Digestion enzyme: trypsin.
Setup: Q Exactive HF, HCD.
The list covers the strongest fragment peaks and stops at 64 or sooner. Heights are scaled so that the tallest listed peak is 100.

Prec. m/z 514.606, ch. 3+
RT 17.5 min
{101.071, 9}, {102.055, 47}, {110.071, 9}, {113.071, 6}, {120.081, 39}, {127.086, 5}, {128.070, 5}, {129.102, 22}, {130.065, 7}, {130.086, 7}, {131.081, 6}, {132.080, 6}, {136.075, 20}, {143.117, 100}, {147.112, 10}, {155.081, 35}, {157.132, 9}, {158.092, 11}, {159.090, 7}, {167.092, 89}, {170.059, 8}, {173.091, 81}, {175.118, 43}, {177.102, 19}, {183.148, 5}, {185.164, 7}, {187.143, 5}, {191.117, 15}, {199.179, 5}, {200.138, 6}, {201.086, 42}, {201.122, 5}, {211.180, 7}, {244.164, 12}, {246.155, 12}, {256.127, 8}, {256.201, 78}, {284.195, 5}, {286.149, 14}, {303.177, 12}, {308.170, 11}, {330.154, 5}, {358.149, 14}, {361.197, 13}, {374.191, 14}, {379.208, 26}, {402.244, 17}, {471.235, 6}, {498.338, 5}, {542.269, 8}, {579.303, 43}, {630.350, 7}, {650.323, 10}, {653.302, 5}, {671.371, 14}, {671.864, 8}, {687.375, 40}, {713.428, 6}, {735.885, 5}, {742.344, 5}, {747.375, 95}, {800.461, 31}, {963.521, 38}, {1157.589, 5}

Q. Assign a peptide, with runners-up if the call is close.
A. AEAIH[Carbamidomethyl]YIGDLVQR
Match probability: 90%

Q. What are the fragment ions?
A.
101.071: Q immonium
102.055: E immonium
110.071: H immonium
136.075: Y immonium
158.092: y(1)-NH3
173.091: a(2)
175.118: y(1)
201.086: b(2)
286.149: y(2)-NH3
303.177: y(2)
379.208: int(AIH[Carbamidomethyl])
402.244: y(3)
471.235: int(IH[Carbamidomethyl]Y)
542.269: int(AIH[Carbamidomethyl]Y)
579.303: y(9)(2+)
630.350: y(5)
687.375: y(6)
735.885: y(12)(2+)
742.344: b(6)
800.461: y(7)
963.521: y(8)
1157.589: y(9)

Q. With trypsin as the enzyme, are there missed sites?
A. The peptide contains none.

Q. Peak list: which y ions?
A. y1, y2, y3, y5, y6, y7, y8, y9 and y12.

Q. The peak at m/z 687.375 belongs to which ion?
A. Ion: y(6). m/z: 687.375. Corresponds to the last 6 residues (GDLVQR), charge 1+.

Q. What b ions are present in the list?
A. b2 and b6.